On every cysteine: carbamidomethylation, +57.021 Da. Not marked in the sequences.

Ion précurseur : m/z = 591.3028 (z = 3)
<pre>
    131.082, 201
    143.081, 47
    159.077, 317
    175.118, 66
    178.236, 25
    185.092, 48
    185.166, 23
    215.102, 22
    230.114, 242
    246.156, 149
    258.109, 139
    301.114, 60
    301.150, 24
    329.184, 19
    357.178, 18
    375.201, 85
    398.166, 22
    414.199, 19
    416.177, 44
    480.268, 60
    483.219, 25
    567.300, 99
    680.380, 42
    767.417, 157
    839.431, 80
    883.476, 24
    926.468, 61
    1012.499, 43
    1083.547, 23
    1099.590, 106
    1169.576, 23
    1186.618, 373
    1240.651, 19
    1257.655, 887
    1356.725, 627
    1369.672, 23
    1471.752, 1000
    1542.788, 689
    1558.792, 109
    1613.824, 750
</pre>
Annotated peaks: 131.082 (a2), 143.081 (int. AA), 159.077 (b2), 175.118 (y1), 185.092 (int. SP), 215.102 (int. DV), 230.114 (b3), 246.156 (y2), 258.109 (int. AAD), 301.150 (b4), 357.178 (int. AADV), 375.201 (y3), 398.166 (b5-H2O), 416.177 (b5), 839.431 (y7-NH3), 926.468 (y8-NH3), 1099.590 (y10), 1186.618 (y11), 1257.655 (y12), 1356.725 (y13), 1471.752 (y14), 1542.788 (y15), 1613.824 (y16)
Top candidate: SAAADVASGVSPLRDEAR, probability 0.99
Mods: none; Matched intensity: 88%; Bond coverage: 10 of 17; Source protein: Liprin-beta-1 isoform X1 (LOC113508486, A0A7E5X2D7); Taxon: Trichoplusia ni; Observed mass: 1770.887 Da; Residues the ladder does not order: S1-A2, G9-D15

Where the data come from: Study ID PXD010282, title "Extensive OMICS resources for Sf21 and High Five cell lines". Species in the dataset: Spodoptera frugiperda and Trichoplusia ni. Experimental condition: strain: High Five; material: cells; extract: tryptic peptides, high pH reversed-phase prefractionated; method: MaxQuant Andromeda peak list, HCD FTMS. Proteins were digested with trypsin. Fragments with a clear isotope pattern were recalculated as singly charged ions.